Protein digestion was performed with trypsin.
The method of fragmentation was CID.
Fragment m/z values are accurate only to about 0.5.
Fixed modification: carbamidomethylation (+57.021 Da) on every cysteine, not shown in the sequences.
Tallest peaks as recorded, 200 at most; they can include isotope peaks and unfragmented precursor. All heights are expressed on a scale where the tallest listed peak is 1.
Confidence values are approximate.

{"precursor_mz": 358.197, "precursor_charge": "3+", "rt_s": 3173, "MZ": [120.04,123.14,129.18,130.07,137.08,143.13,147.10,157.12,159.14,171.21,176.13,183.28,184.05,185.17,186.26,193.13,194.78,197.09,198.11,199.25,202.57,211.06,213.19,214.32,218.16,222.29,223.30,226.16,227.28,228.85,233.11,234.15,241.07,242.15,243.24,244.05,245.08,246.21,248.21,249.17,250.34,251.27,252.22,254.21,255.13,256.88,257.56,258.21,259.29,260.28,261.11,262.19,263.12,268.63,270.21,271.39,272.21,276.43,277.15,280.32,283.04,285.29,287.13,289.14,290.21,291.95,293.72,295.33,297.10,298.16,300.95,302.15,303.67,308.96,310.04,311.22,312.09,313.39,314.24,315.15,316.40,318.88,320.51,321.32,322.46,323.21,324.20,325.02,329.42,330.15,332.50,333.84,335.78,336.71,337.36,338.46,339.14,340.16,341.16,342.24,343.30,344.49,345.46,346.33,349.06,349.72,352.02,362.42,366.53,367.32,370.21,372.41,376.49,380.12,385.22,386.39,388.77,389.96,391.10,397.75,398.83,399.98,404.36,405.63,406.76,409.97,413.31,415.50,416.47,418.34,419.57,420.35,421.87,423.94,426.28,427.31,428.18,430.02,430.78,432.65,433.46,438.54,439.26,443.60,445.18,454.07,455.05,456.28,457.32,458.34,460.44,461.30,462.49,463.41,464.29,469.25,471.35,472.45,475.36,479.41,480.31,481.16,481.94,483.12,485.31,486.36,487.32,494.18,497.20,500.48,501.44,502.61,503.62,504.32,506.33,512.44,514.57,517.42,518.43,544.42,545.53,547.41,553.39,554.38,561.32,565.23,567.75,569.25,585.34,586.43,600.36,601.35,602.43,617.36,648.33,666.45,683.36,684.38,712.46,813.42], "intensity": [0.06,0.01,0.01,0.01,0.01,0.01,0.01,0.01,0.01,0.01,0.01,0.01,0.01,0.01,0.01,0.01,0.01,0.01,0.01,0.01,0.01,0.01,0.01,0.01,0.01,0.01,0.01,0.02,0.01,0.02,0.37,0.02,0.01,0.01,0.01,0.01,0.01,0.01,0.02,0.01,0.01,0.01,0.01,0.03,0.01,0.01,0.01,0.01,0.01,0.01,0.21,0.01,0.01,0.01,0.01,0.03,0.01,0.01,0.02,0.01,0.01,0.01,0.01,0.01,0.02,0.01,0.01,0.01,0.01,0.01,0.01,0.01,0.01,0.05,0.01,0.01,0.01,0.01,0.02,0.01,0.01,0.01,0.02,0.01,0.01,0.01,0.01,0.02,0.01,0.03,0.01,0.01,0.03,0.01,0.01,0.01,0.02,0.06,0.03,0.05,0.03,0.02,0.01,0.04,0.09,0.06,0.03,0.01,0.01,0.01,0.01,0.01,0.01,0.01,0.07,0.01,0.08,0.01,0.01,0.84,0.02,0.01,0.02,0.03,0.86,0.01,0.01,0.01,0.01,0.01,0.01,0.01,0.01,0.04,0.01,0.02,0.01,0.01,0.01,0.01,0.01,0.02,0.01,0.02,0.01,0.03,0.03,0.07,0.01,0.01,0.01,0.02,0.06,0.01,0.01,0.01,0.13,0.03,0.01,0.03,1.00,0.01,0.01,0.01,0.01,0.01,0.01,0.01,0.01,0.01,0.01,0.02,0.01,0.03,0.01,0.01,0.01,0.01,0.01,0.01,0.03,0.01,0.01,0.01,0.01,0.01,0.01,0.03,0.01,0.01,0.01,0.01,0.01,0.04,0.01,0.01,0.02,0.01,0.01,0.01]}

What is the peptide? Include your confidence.
LFENLAHTK, probability 99%

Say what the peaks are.
immonium F (120.04) | a2 (233.11) | y2 (248.21) | b2 (261.11) | y6++ (342.24) | y3 (385.22) | y3 13C (386.39) | y7-H2O++ (397.75) | y7++ (406.76) | y4 (456.28) | y4 13C (457.32) | y8-H2O++ (471.35) | y8++ (480.31) | b4 (504.32) | y5 (569.25) | b5 (617.36) | y6 (683.36) | y6 13C (684.38)

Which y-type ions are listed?
y2, y3, y4, y5, y6, y7 and y8.